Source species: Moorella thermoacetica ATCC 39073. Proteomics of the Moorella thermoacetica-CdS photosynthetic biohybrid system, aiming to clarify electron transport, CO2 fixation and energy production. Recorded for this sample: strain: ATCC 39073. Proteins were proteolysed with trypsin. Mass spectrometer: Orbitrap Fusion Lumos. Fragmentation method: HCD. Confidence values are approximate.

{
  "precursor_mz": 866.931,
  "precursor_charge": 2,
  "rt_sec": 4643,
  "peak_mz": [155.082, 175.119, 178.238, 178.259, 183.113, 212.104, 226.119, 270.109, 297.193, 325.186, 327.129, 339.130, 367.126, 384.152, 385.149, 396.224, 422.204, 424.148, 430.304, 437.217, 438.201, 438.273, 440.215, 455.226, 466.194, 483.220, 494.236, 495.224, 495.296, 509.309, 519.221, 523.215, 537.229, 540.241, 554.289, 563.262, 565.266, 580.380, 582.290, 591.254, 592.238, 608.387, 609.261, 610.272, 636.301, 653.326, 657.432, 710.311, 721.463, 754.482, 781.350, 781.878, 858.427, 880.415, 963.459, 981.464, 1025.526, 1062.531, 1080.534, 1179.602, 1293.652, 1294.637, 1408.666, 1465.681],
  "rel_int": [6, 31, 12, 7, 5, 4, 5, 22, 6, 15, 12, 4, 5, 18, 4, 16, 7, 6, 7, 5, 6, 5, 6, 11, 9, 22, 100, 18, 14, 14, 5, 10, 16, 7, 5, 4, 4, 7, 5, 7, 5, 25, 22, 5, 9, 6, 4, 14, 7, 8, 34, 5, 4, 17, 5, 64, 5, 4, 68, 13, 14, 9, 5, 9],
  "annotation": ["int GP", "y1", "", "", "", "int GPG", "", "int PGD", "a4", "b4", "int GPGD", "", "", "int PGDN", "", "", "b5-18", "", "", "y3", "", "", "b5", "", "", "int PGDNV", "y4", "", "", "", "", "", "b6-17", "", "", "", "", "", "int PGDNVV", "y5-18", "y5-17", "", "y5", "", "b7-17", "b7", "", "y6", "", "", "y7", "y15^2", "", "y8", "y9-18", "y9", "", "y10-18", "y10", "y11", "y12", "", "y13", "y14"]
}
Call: LGPGDNVVTVATDGFDR
Confidence: 99%
Modifications: none
Molecular formula: C74H117N21O27
Calculated mass: 1731.8428 Da
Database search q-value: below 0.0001
Order taken from the database: L1-G2, F15-D16